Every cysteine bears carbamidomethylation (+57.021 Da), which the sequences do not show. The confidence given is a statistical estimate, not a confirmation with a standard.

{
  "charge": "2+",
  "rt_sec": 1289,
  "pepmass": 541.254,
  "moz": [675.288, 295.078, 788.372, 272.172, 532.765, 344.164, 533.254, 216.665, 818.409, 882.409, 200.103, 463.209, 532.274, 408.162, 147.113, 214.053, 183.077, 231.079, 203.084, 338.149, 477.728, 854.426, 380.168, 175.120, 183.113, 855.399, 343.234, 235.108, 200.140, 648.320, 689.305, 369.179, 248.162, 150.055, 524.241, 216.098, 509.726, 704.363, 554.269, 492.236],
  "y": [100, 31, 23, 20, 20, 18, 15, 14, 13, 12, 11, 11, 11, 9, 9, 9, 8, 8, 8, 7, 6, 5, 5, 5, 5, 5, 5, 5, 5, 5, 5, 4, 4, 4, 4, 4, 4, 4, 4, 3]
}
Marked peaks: 818.41 is y7-CH4SO; 882.41 is y7; 200.10 is b2; 147.11 is y1; 183.08 is b2-NH3; 343.23 is y3-CH4SO; 704.36 is y6-CH4SO; 554.27 is y4
Putative peptide: AQNDVM(ox)IM(ox)K [99%]
Molecular formula: C43H76N12O16S2
Calculated monoisotopic mass: 1080.4944 Da
Matched intensity: 15%
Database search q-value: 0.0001
Precursor neutral mass: 1080.493 Da
Apparently also in the isolation window: M(ox)M(ox)IPDCQR, 2+, precursor 541.73. Ions: 175.12 is y1; 295.08 is b2; 408.16 is b3; 463.21 is y3; 675.29 is y5; 788.37 is y6

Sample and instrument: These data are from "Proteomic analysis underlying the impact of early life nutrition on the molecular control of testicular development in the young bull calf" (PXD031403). The sample was prepared from Bos taurus. Sample details: material: testes parenchyma. Digested with trypsin. Run on Q Exactive, fragmented with HCD.